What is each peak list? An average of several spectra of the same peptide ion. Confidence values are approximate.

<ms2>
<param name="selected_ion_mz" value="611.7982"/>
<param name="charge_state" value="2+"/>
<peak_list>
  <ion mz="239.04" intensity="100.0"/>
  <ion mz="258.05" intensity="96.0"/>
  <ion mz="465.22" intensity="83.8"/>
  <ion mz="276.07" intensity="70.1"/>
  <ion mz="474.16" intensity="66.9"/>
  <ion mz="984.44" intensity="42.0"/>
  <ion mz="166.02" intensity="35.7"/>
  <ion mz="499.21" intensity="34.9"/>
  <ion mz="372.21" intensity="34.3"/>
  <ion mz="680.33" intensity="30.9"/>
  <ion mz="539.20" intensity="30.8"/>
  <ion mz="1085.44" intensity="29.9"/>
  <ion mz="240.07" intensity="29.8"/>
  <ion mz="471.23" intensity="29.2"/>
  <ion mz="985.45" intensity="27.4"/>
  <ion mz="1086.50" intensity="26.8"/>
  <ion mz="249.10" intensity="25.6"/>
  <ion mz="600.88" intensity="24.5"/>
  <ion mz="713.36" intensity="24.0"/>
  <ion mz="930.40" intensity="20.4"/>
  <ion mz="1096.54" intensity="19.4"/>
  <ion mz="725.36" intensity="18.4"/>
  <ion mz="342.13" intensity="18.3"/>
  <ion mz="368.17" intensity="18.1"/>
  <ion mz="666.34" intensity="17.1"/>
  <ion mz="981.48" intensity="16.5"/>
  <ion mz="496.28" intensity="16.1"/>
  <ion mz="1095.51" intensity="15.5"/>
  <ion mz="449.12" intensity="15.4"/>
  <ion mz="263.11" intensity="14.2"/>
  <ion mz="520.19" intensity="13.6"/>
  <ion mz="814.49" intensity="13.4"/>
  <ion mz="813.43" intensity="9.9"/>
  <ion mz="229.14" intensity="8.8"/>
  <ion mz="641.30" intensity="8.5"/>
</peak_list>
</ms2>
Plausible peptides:
1) HTFLWFDEK	very strong, 99%
PTMs: none; Molecular formula: C60H79N13O15; Monoisotopic mass: 1221.5819 Da; Explained intensity: 51%; Bonds covered: 5 of 8; Order not shown by the fragments: F3-L4, W5-D7
Peaks accounted for:
239.04: b2
258.05: y2-18
276.07: y2
368.17: b3-18
471.23: a4
474.16: b7^2
499.21: b4
520.19: y4-18
539.20: b8^2
984.44: y7
985.45: y7 M+1
1085.44: y8

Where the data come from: Organism: Zea mays. Fragmentation | HCD. Fragment m/z values are accurate only to about 0.5.